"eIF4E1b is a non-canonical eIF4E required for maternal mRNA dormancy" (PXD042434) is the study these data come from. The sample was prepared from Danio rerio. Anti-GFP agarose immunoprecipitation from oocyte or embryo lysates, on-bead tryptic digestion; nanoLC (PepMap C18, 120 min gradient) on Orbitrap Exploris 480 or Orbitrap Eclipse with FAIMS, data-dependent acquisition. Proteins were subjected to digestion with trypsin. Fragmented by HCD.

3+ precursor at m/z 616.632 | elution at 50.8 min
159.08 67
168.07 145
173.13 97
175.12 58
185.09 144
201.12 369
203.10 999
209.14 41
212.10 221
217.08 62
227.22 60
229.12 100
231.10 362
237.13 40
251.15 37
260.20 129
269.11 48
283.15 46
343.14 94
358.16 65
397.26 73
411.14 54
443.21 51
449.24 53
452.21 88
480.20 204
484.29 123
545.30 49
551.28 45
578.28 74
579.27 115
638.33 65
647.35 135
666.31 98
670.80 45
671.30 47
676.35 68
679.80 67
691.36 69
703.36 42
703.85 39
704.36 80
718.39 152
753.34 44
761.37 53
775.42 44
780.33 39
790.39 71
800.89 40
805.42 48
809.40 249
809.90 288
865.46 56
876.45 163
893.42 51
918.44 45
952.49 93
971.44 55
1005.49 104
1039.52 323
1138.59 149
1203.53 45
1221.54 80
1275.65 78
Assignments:
- 260.20: y2 +IK
- 397.26: y3 +H
- 484.29: y4 +S
- 647.35: y5 +Y
- 718.39: y6 +A
- 865.46: y7 +F
- 952.49: y8 +S
- 1039.52: y9 +S
- 1138.59: y10 +V
- 1275.65: y11 +H
- 638.33: y11++
- 703.85: y12++ +M
- 809.40: y14++ +PN
- 231.10: b2 +TE
- 800.89: y14-NH3++
- 203.10: a2
- 209.14: int. HV-CO
- 212.10: int. PN
- 237.13: int. HV
- 251.15: int. HI
- 269.11: int. MH
- 343.14: int. PNM
- 480.20: int. PNMH
- 579.27: int. PNMHV
- 666.31: int. PNMHVS
- 809.90: y14++ isotope
Possible identities:
1. TEPNMHVSSFAYSHIK	99%
PTMs: none; Chemical formula: C82H122N22O25S; Calculated monoisotopic mass: 1846.8672 Da; Explained intensity: 60%; Bonds covered: 12 of 15; Species: Danio rerio; Measured neutral mass: 1846.874 Da; Order not fixed by the main ion series: T1-E2, P3-N4, I15-K16